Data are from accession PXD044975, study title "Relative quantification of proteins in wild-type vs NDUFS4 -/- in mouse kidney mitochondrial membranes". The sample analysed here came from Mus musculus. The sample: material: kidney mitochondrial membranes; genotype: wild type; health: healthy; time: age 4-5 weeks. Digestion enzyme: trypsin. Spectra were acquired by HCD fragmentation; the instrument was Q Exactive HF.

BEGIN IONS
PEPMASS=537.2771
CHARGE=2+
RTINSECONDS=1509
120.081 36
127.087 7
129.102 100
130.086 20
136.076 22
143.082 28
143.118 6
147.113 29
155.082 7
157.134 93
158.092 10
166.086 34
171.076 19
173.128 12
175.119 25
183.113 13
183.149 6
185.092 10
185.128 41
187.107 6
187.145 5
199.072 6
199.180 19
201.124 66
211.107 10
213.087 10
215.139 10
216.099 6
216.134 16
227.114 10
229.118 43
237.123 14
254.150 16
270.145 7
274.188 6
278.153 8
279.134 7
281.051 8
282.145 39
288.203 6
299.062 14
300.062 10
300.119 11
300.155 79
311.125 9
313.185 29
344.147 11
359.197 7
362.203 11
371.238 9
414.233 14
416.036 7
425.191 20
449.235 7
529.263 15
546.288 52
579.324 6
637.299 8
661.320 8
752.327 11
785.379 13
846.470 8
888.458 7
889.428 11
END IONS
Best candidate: ALDLDPSKTN
How sure: 0.99
Other candidates: none in contention
PTMs: none
Chemical formula: C45H76N12O18
Monoisotopic mass: 1072.5401 Da
Matched intensity: 35%
Cleavages seen: 6 of 9
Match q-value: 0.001
Taxon: Mus musculus
Specificity: one end was not made by the enzyme
Order taken from the database: A1-L2, K8-N10
Fragment matches: 157.134 -> a2; 300.155 -> b3; 546.288 -> y5; 185.128 -> b2; 282.145 -> b3-18; 313.185 -> int. PSK; 529.263 -> y5-17; 414.233 -> int. PSKT; 344.147 -> int. DLD; 300.119 -> int. DPS; 362.203 -> y3; 889.428 -> y8; 661.320 -> y6; 449.235 -> y4; 216.099 -> y2-18